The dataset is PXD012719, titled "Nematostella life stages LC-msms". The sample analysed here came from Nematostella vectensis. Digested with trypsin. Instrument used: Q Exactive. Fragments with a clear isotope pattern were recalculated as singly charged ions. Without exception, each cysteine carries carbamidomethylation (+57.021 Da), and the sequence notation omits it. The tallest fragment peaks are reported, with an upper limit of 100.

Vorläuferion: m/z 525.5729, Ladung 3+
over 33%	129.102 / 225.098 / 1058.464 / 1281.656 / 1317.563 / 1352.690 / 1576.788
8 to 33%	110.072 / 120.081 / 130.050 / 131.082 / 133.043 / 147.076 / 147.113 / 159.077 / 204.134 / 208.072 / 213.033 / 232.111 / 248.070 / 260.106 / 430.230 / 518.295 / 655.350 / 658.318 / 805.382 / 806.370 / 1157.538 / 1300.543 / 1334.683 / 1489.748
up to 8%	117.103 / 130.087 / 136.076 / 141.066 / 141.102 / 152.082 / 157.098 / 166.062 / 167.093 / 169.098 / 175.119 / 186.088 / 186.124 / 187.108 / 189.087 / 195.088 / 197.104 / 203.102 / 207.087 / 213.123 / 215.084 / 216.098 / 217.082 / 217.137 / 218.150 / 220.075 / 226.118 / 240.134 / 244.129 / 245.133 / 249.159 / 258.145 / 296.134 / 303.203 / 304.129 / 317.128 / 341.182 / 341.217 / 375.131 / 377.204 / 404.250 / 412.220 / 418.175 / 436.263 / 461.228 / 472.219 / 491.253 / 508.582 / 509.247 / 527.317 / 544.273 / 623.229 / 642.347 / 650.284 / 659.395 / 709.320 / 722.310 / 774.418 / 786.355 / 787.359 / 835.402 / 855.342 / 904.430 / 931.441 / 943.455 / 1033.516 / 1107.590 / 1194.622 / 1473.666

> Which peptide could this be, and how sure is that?
TGVCVDCQHNTVGK, 99%

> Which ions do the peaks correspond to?
110.072 = Imm-H, 129.102 = y1-H2O, 130.087 = y1-NH3, 131.082 = a2, 133.043 = Imm-C(cam), 141.066 = b2-H2O, 147.113 = y1, 159.077 = b2, 186.124 = y2-H2O, 187.108 = y2-NH3, 204.134 = y2, 240.134 = b3-H2O, 258.145 = b3, 303.203 = y3, 317.128 = internal-GVC, 375.131 = internal-CVD, 404.250 = y4, 418.175 = b4, 472.219 = y8²⁺, 518.295 = y5, 650.284 = y11-H2O²⁺, 655.350 = y6, 1058.464 = y9, 1157.538 = y10, 1300.543 = y11-NH3, 1317.563 = y11, 1473.666 = y13